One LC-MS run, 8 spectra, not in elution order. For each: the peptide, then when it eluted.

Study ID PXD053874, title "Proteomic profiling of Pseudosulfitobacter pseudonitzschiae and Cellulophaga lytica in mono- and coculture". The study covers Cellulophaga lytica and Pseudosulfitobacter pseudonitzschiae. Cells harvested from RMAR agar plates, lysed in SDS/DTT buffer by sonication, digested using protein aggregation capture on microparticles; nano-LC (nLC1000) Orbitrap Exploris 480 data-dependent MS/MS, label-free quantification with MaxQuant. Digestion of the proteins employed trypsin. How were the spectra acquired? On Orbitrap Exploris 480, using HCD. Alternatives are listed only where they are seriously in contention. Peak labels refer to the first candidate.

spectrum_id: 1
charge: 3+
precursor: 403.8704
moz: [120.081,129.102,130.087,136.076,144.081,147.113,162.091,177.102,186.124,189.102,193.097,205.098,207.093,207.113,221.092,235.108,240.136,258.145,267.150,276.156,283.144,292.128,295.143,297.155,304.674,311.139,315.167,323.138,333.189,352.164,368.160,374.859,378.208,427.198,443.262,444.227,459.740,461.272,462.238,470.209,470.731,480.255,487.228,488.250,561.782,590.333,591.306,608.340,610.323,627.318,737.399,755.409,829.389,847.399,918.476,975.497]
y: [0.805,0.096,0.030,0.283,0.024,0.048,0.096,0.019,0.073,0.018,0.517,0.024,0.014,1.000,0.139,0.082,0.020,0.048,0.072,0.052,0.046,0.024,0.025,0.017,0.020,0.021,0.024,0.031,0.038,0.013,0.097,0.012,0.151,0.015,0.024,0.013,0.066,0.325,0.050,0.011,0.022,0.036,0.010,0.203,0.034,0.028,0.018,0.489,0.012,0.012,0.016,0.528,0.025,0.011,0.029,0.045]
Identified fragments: [(147.11, "y1+ +K"), (276.16, "y2+ +E"), (461.27, "y4+ +GK"), (608.34, "y5+ +F"), (304.67, "y5++"), (755.41, "y6+ +F"), (378.21, "y6++"), (918.48, "y7+ +Y"), (459.74, "y7++"), (975.50, "y8+ +G"), (488.25, "y8++"), (561.78, "y9++ +F"), (374.86, "y9+++"), (235.11, "b2+ +SF"), (292.13, "b3+ +G"), (129.10, "y1-H2O+"), (130.09, "y1-NH3+"), (258.15, "y2-H2O+"), (443.26, "y4-H2O+"), (590.33, "y5-H2O+"), (737.40, "y6-H2O+"), (207.11, "a2+"), (177.10, "int FG-CO"), (186.12, "int GK"), (193.10, "int GY-CO"), (205.10, "int FG"), (221.09, "int GY"), (267.15, "int FF-CO"), (283.14, "int YF-CO"), (295.14, "int FF"), (297.16, "int GKE-H2O"), (311.14, "int YF"), (315.17, "int GKE"), (333.19, "int FGK"), (352.16, "int FFG"), (368.16, "int FGY"), (462.24, "int FGKE"), (120.08, "immonium F"), (136.08, "immonium Y")]
Potential peptides:
1) SFGYFFGKEK - confident, 99%
tR = 29.5 min

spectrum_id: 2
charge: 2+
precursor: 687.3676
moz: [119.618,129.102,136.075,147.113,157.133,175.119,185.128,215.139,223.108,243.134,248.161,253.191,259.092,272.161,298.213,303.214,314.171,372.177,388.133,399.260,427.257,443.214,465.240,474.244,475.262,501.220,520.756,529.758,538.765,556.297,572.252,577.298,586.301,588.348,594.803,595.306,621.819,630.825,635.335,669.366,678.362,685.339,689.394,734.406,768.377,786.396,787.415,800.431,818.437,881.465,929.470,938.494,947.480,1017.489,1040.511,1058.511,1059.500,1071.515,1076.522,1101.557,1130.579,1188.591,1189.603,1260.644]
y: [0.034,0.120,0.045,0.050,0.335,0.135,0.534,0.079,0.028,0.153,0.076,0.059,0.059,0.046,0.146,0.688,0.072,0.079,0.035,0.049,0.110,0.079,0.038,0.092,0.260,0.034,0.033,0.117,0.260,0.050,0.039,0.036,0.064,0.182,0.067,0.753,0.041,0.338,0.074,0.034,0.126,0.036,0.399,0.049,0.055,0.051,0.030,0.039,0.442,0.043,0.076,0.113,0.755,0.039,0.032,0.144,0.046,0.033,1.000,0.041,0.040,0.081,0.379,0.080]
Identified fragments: [(175.12, "y1+ +R"), (303.21, "y2+ +K"), (475.26, "y4+ +GD"), (588.35, "y5+ +L"), (689.39, "y6+ +T"), (818.44, "y7+ +E"), (947.48, "y8+ +E"), (474.24, "y8++"), (1076.52, "y9+ +E"), (538.77, "y9++"), (1189.60, "y10+ +I"), (595.31, "y10++"), (1260.64, "y11+ +A"), (630.83, "y11++"), (185.13, "b2+ +LA"), (298.21, "b3+ +I"), (427.26, "b4+ +E"), (556.30, "b5+ +E"), (685.34, "b6+ +E"), (1071.52, "b10+"), (800.43, "y7-H2O+"), (929.47, "y8-H2O+"), (465.24, "y8-H2O++"), (1058.51, "y9-H2O+"), (1059.50, "y9-NH3+"), (529.76, "y9-H2O++"), (586.30, "y10-H2O++"), (621.82, "y11-H2O++"), (768.38, "b7-H2O+"), (881.47, "b8-H2O+"), (157.13, "a2+"), (399.26, "a4+"), (678.36, "p-H2O++"), (215.14, "int TL"), (243.13, "int IE"), (259.09, "int EE"), (272.16, "int TLG"), (314.17, "int AIE"), (372.18, "int IEE"), (388.13, "int EEE"), (443.21, "int AIEE"), (501.22, "int IEEE")]
Potential peptides:
1) LAIEEETLGDKR - confident, 99%
tR = 21.0 min

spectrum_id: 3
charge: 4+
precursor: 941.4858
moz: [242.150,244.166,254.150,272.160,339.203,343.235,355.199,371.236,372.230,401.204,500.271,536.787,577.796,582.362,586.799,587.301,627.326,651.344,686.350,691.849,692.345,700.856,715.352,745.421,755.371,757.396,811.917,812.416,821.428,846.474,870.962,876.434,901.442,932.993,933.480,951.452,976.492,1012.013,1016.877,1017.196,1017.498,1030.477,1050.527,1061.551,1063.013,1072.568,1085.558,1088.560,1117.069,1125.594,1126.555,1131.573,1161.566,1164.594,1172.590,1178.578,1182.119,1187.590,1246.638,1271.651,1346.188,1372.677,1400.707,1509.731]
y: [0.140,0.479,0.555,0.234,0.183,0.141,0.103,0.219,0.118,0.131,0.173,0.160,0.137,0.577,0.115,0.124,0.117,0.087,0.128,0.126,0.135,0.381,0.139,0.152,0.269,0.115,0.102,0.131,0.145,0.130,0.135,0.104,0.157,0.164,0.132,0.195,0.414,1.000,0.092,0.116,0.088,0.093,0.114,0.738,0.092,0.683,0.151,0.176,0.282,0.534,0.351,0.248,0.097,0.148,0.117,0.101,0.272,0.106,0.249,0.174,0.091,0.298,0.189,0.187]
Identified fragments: [(244.17, "y2+ +PK"), (582.36, "y5+ +PIQ"), (745.42, "y6+ +Y"), (846.47, "y7+ +T"), (1072.57, "y9+ +PE"), (536.79, "y9++"), (1187.59, "y10+ +D"), (1372.68, "y13+ +GGA"), (1509.73, "y14+ +H"), (755.37, "y14++"), (811.92, "y15++ +I"), (876.43, "y16++ +E"), (976.49, "y18++ +SL"), (1012.01, "y19++ +A"), (1061.55, "y20++ +V"), (1182.12, "y22++ +IQ"), (1246.64, "y23++ +E"), (1088.56, "y31+++"), (1131.57, "y32+++ +E"), (1164.59, "y33+++ +V"), (272.16, "b3+ +GTL"), (500.27, "b5+ +VE"), (587.30, "b6+ +S"), (1085.56, "b11+"), (1172.59, "b12+ +S"), (586.80, "b12++"), (1271.65, "b13+ +V"), (1400.71, "b14+ +E"), (700.86, "b14++"), (757.40, "b15++ +I"), (821.43, "b16++ +Q"), (870.96, "b17++ +V"), (1346.19, "b27++"), (355.20, "y3-NH3+"), (1117.07, "y21-NH3++"), (254.15, "b3-H2O+"), (577.80, "b12-H2O++"), (627.33, "b13-H2O++"), (691.85, "b14-H2O++"), (692.35, "b14-NH3++"), (812.42, "b16-H2O++"), (242.15, "int IQ"), (339.20, "int PIQ"), (401.20, "int ASLE")]
Potential peptides:
1) GTLVESQGKGQSVEIQVASLEIHGGADPETYPIQPK - confident, 99%
tR = 31.6 min

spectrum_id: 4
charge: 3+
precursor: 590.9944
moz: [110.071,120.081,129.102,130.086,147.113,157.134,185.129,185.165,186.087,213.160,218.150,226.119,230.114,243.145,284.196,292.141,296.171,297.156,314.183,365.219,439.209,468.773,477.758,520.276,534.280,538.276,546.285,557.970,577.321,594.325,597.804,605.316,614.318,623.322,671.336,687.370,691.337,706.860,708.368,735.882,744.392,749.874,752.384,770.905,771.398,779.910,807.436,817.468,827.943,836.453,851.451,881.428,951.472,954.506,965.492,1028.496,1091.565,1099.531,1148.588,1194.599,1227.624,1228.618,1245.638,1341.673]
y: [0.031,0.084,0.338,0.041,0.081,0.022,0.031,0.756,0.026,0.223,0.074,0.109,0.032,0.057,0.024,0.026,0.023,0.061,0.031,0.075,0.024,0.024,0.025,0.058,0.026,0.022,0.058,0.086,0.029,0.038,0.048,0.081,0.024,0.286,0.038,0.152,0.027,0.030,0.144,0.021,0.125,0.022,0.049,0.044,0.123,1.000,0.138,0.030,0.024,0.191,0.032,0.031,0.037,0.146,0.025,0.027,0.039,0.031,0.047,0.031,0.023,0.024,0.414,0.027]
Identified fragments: [(147.11, "y1+ +K"), (218.15, "y2+ +A"), (365.22, "y3+ +F"), (594.33, "y5+ +TQ"), (708.37, "y6+ +N"), (807.44, "y7+ +V"), (954.51, "y8+ +F"), (477.76, "y8++"), (1091.57, "y9+ +H"), (546.29, "y9++"), (1148.59, "y10+ +G"), (1245.64, "y11+ +P"), (623.32, "y11++"), (687.37, "y12++ +K"), (744.39, "y13++ +N"), (779.91, "y14++ +A"), (520.28, "y14+++"), (836.45, "y15++ +I"), (557.97, "y15+++"), (213.16, "b2+ +VI"), (284.20, "b3+ +A"), (817.47, "b8+"), (129.10, "y1-H2O+"), (130.09, "y1-NH3+"), (691.34, "y6-NH3+"), (1227.62, "y11-H2O+"), (1228.62, "y11-NH3+"), (614.32, "y11-H2O++"), (735.88, "y13-NH3++"), (770.91, "y14-H2O++"), (771.40, "y14-NH3++"), (827.94, "y15-NH3++"), (185.17, "a2+"), (157.13, "int IA-CO"), (185.13, "int IA"), (186.09, "int AN"), (230.11, "int TQ"), (243.15, "int NK"), (292.14, "int PGH"), (314.18, "int ANK"), (439.21, "int PGHF"), (538.28, "int PGHFV"), (110.07, "immonium H"), (120.08, "immonium F")]
Potential peptides:
1) VIANKPGHFVNTQFAK - confident, 99%
tR = 17.7 min

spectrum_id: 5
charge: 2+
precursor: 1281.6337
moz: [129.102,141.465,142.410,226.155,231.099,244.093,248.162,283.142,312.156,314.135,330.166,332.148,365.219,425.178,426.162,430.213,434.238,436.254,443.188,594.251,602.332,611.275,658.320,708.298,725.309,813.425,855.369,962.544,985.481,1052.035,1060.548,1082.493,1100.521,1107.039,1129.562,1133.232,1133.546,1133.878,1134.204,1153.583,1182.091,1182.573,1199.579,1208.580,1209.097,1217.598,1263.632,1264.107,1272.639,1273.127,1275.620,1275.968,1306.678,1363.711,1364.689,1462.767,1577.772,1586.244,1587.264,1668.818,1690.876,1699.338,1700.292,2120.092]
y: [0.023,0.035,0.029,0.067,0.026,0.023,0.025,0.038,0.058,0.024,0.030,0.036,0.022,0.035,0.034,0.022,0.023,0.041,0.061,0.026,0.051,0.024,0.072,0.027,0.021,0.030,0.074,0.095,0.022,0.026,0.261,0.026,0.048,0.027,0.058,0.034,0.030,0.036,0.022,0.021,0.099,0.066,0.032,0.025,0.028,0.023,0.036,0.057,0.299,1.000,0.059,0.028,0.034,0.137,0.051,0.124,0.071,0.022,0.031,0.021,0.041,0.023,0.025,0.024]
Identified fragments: [(365.22, "y3+ +AFK"), (436.25, "y4+ +A"), (962.54, "y9+"), (1306.68, "y13+"), (1363.71, "y14+ +G"), (1462.77, "y15+ +V"), (1577.77, "y16+ +D"), (1690.88, "y17+ +L"), (2120.09, "y21+"), (1060.55, "y21++"), (1153.58, "y23++ +GE"), (1182.09, "y24++ +G"), (1217.60, "y25++ +A"), (443.19, "b5+"), (611.28, "b7+ +PA"), (725.31, "b8+ +N"), (985.48, "b10+ +FL"), (1100.52, "b11+ +D"), (1199.58, "b12+ +V"), (1208.58, "b25++"), (129.10, "y1-H2O+"), (1052.04, "y21-NH3++"), (1209.10, "y25-NH3++"), (425.18, "b5-H2O+"), (426.16, "b5-NH3+"), (594.25, "b7-NH3+"), (708.30, "b8-NH3+"), (855.37, "b9-NH3+"), (1082.49, "b11-H2O+"), (1272.64, "p-H2O++"), (1273.13, "p-NH3++"), (244.09, "int GGE"), (283.14, "int PAN"), (658.32, "int PANFLD")]
Potential peptides:
1) QAGGEPANFLDVGGTADAARVEAAFK - confident, 99%
tR = 37.4 min

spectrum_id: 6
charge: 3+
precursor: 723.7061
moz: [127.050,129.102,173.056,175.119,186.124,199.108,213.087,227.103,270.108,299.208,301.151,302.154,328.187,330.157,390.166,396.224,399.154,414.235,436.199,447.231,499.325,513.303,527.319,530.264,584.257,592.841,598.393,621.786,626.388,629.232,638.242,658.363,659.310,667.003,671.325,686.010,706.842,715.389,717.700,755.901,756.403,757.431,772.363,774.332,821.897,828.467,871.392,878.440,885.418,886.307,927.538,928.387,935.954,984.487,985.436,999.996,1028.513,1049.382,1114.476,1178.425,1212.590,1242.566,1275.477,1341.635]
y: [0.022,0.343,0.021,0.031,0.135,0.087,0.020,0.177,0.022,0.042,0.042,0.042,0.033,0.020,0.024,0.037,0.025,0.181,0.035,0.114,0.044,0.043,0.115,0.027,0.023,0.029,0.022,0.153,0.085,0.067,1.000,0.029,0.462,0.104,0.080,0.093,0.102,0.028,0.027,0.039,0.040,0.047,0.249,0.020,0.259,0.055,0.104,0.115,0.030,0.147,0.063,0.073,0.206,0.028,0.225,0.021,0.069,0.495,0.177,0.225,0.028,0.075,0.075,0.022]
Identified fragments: [(175.12, "y1+ +R"), (447.23, "y4+ +SNA"), (659.31, "y6+ +PD"), (330.16, "y6++"), (774.33, "y7+ +D"), (871.39, "y8+ +P"), (436.20, "y8++"), (985.44, "y10+ +GG"), (1114.48, "y11+ +E"), (1242.57, "y12+ +K"), (621.79, "y12++"), (1341.64, "y13+ +V"), (671.33, "y13++"), (706.84, "y14++ +A"), (772.36, "y15++ +M"), (821.90, "y16++ +V"), (878.44, "y17++ +I"), (935.95, "y18++ +D"), (1000.00, "y19++ +K"), (667.00, "y19+++"), (1028.51, "y20++ +G"), (686.01, "y20+++"), (299.21, "b3+ +IGK"), (414.24, "b4+ +D"), (527.32, "b5+ +I"), (626.39, "b6+ +V"), (757.43, "b7+ +M"), (828.47, "b8+ +A"), (927.54, "b9+ +V"), (592.84, "b11++ +KE"), (755.90, "b15++"), (396.22, "b4-H2O+"), (199.11, "b4-NH3++"), (499.33, "a5+"), (598.39, "a6+"), (717.70, "p-H2O+++"), (186.12, "int GK"), (213.09, "int PD"), (270.11, "int GPD"), (301.15, "int GKD"), (302.15, "int VMA"), (328.19, "int DIV"), (756.40, "b15++ 13C")]
Potential peptides:
1) IGKDIVMAVKEGGPDPDSNAR - confident, 99%
tR = 21.6 min

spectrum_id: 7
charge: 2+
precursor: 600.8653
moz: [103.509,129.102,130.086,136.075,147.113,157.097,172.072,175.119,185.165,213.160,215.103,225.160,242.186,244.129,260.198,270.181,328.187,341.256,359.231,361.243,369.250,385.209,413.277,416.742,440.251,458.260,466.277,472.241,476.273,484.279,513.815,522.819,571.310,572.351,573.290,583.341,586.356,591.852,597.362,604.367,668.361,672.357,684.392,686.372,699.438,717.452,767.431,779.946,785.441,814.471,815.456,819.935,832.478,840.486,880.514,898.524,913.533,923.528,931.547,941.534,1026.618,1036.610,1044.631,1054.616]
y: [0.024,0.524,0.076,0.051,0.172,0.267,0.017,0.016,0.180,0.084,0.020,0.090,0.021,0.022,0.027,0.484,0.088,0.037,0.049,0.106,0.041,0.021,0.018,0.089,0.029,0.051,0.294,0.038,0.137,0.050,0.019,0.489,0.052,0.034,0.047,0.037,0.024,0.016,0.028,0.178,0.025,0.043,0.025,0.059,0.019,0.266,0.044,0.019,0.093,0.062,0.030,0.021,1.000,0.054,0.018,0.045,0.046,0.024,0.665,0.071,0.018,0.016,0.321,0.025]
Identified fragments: [(147.11, "y1+ +K"), (260.20, "y2+ +I"), (361.24, "y3+ +T"), (476.27, "y4+ +D"), (604.37, "y5+ +K"), (717.45, "y6+ +I"), (359.23, "y6++"), (832.48, "y7+ +D"), (416.74, "y7++"), (931.55, "y8+ +V"), (466.28, "y8++"), (1044.63, "y9+ +L"), (522.82, "y9++"), (572.35, "y10++ +V"), (157.10, "b2+ +GV"), (270.18, "b3+ +L"), (369.25, "b4+ +V"), (484.28, "b5+ +D"), (597.36, "b6+ +I"), (840.49, "b8+ +KD"), (941.53, "b9+ +T"), (1054.62, "b10+ +I"), (130.09, "y1-NH3+"), (458.26, "y4-H2O+"), (586.36, "y5-H2O+"), (699.44, "y6-H2O+"), (814.47, "y7-H2O+"), (815.46, "y7-NH3+"), (913.53, "y8-H2O+"), (1026.62, "y9-H2O+"), (513.82, "y9-H2O++"), (923.53, "b9-H2O+"), (1036.61, "b10-H2O+"), (129.10, "a2+"), (242.19, "a3+"), (341.26, "a4+"), (185.17, "int VL-CO"), (213.16, "int VL"), (215.10, "int VD"), (244.13, "int KD"), (328.19, "int LVD"), (472.24, "int DIKD")]
Potential peptides:
1) GVLVDIKDTIK - confident, 99%
tR = 27.9 min

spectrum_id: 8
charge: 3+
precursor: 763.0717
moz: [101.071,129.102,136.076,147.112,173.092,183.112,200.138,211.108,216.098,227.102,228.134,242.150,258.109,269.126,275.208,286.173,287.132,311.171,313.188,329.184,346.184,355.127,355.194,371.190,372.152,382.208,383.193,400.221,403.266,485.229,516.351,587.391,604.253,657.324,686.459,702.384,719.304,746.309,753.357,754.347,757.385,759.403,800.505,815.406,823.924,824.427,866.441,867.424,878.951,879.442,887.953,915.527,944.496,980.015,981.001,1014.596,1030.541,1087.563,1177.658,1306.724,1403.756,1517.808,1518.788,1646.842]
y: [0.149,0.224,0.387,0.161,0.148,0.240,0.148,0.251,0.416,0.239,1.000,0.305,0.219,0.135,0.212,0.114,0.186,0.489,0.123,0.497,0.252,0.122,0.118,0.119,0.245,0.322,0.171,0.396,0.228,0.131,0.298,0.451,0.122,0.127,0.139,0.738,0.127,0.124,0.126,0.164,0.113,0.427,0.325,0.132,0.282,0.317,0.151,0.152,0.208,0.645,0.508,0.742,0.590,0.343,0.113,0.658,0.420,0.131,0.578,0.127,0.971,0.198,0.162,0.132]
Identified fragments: [(147.11, "y1+ +K"), (275.21, "y2+ +K"), (403.27, "y3+ +Q"), (516.35, "y4+ +L"), (587.39, "y5+ +A"), (686.46, "y6+ +V"), (800.51, "y7+ +N"), (915.53, "y8+ +D"), (1014.60, "y9+ +V"), (1177.66, "y10+ +Y"), (1403.76, "y12+ +PE"), (702.38, "y12++"), (1517.81, "y13+ +N"), (759.40, "y13++"), (1646.84, "y14+ +E"), (823.92, "y14++"), (887.95, "y15++ +Q"), (944.50, "y16++ +L"), (980.02, "y17++ +A"), (1030.54, "y18++ +T"), (1087.56, "y19++ +N"), (228.13, "b2+ +IN"), (329.18, "b3+ +T"), (400.22, "b4+ +A"), (129.10, "y1-H2O+"), (815.41, "y14-NH3++"), (878.95, "y15-H2O++"), (879.44, "y15-NH3++"), (211.11, "b2-NH3+"), (311.17, "b3-H2O+"), (382.21, "b4-H2O+"), (383.19, "b4-NH3+"), (866.44, "b8-H2O+"), (867.42, "b8-NH3+"), (200.14, "a2+"), (757.39, "p-NH3+++"), (173.09, "int TA"), (216.10, "int NT"), (227.10, "int PE"), (242.15, "int LQ"), (258.11, "int QE"), (313.19, "int ALQ"), (372.15, "int QEN"), (101.07, "immonium Q"), (136.08, "immonium Y"), (824.43, "y14++ 13C")]
Potential peptides:
1) INTALQENPEYVDNVALQKK - confident, 99%
tR = 25.5 min